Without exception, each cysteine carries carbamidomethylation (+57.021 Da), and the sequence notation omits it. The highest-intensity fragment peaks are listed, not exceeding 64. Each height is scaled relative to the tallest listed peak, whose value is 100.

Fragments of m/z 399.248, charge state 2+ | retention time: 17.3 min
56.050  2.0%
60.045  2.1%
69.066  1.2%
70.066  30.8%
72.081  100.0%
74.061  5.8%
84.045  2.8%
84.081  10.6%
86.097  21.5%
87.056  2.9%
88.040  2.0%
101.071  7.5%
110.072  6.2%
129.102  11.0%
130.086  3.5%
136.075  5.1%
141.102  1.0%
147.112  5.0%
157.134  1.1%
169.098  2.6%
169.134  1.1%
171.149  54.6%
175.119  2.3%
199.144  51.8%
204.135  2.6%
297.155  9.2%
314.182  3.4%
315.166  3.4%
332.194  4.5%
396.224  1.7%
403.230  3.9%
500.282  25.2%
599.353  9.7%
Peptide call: VVVPAQGK
Match confidence: 0.99
Competing matches: none in contention
Modified residues: none
Molecular formula: C36H64N10O10
Cleavages seen: 6 of 7
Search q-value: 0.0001
Protein: Isocitrate dehydrogenase [NADP] (icd, P08200)
Residues: 5-12
Taxon: Escherichia coli
Residues whose order the peaks leave open: none
Marked peaks:
* 70.066 = imm(P)
* 72.081 = imm(V)
* 84.045 = imm(Q-NH3)
* 84.081 = imm(K-NH3)
* 101.071 = imm(Q)
* 129.102 = y1-H2O
* 130.086 = y1-NH3
* 141.102 = int(PA-CO)
* 147.112 = y1
* 169.098 = int(PA)
* 171.149 = a2
* 199.144 = b2
* 204.135 = y2
* 297.155 = int(PAQ)
* 314.182 = y3-H2O
* 315.166 = y3-NH3
* 332.194 = y3
* 396.224 = int(VPAQ)
* 403.230 = y4
* 500.282 = y5
* 599.353 = y6

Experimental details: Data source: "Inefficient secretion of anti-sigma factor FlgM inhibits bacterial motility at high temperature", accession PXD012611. Derived from Escherichia coli. Sample details: run type: fraction series; material: cells; pool: peptides of all growth temperatures (37°C and 42°C); extract: high pH reversed-phase peptide fraction. The digesting enzyme was trypsin. Instrument used: Q Exactive.